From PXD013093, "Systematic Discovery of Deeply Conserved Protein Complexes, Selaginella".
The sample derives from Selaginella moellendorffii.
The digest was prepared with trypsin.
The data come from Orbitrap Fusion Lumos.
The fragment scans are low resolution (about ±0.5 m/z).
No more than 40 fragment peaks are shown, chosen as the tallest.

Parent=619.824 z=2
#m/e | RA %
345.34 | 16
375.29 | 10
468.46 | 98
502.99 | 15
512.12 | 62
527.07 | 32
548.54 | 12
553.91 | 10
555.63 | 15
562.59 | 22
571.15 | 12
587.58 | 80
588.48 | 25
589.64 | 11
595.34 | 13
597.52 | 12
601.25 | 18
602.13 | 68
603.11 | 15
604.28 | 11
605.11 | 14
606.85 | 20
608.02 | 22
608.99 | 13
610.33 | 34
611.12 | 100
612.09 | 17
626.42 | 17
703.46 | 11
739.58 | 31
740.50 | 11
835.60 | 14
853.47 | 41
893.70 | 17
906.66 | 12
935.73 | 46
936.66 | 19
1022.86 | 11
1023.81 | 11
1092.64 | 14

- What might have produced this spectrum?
  DTSPVLGHVGEK
Confidence: 99%
Alternative assignments: none close

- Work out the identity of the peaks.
  611.12 p-H2O(2+), 468.46 y9(2+), 512.12 y10(2+), 935.73 y9, 739.58 y7, 562.59 y11(2+), 936.66 y9 isotope, 626.42 y6, 1092.64 b11, 595.34 b6-H2O, 906.66 b9, 1022.86 y10, 740.50 y7 isotope

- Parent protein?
  C2 domain-containing protein (SELMODRAFT_123924, D8SSQ2), residues 11 to 22.

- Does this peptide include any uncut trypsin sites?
  Missed cleavages: none.

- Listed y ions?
  y6, y7, y9, y10 and y11.

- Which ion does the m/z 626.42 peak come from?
  The ion y6 gives the peak at m/z 626.42; it corresponds to the last 6 residues (GHVGEK), charge 1+.